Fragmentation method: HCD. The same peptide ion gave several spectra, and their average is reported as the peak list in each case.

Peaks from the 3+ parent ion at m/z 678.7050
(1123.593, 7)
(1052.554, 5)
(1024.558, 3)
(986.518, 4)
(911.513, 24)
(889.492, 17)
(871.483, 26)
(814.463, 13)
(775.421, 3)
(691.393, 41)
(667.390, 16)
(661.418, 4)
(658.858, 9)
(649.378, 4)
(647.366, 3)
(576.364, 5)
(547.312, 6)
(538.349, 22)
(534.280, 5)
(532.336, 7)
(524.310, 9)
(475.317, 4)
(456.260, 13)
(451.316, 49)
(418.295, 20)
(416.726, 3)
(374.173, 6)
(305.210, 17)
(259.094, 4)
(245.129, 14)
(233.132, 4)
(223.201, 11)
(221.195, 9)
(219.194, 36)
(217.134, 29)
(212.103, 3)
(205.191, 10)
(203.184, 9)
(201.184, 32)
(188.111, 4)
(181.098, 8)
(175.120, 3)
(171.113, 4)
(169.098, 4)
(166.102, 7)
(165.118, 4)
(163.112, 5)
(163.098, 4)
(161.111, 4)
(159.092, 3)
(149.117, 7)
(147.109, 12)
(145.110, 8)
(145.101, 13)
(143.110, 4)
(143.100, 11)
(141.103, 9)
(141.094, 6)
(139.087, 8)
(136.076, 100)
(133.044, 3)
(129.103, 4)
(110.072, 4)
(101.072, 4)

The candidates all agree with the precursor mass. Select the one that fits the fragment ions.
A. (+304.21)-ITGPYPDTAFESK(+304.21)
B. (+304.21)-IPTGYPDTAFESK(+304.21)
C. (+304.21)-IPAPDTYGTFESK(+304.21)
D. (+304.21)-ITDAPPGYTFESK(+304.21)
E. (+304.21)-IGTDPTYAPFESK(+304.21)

Candidate E.

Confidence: almost certain
Identified fragments:
136.08  imm Y
451.32  y1
691.39  b4
217.13  internal PF-CO
871.48  b6-H2O
911.51  y5
538.35  y2
418.30  b1
305.21  intact tag
889.49  b6
667.39  y3
245.13  internal PF
814.46  y4
456.26  y5²⁺
141.10  internal AP-CO
1123.59  b8
374.17  internal PFE
1052.55  b7
576.36  b3
475.32  b2
649.38  y3-H2O
169.10  internal AP
1024.56  a7